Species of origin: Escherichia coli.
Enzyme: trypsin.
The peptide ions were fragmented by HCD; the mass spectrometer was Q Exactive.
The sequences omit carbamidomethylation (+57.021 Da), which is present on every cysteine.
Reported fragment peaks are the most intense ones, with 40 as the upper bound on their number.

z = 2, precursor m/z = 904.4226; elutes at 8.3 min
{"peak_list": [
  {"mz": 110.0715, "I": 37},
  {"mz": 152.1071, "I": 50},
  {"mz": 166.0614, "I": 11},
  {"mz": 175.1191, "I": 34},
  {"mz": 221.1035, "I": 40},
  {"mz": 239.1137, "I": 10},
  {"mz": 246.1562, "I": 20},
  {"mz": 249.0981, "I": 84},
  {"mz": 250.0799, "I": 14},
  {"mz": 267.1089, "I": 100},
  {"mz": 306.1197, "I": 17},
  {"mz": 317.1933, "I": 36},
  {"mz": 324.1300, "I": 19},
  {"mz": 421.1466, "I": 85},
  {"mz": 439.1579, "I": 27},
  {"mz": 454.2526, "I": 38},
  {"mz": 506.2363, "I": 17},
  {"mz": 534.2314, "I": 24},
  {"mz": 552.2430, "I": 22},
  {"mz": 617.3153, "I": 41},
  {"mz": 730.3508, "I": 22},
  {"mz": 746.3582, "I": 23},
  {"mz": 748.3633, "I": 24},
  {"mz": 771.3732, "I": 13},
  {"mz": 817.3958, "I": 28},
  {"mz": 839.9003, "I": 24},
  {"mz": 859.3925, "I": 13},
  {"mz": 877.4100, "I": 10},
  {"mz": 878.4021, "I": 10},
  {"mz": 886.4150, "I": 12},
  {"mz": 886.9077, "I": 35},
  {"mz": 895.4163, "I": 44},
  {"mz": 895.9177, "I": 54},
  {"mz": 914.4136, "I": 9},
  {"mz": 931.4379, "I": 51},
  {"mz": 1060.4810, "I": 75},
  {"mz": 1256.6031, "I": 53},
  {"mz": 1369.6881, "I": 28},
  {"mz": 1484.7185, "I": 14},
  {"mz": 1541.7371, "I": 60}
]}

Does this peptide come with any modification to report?
Yes, the following: crotonylation on K6.

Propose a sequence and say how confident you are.
  EHGDLK[Crotonyl]ENAEYHAAR	confident, 99%

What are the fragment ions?
immonium H 110.07 | y1 175.12 | a2 239.11 | y2 246.16 | b2-H2O 249.10 | b2 267.11 | b3-H2O 306.12 | y3 317.19 | b3 324.13 | b4-H2O 421.15 | b4 439.16 | y4 454.25 | b5-H2O 534.23 | b5 552.24 | y5 617.32 | b6-H2O 730.35 | y6 746.36 | b6 748.36 | y13++ 771.37 | y7 817.40 | y14++ 839.90 | b7-H2O 859.39 | b7 877.41 | precursor-H2O++ 895.42 | precursor-H2O++ isotope 895.92 | y8-NH3 914.41 | y8 931.44 | y9 1060.48 | y10 1256.60 | y11 1369.69 | y12 1484.72 | y13 1541.74

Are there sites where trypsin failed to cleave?
Missed cleavages: none.

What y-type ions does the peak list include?
y1, y2, y3, y4, y5, y6, y7, y8, y9, y10, y11, y12, y13 and y14.

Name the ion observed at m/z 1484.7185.
m/z: 1484.7185 | Ion: y12 | Description: the last 12 residues (DLKENAEYHAAR), charge 1+

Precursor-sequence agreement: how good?
Taking 904.4215 as the calculated m/z, the error equals +1.2 ppm.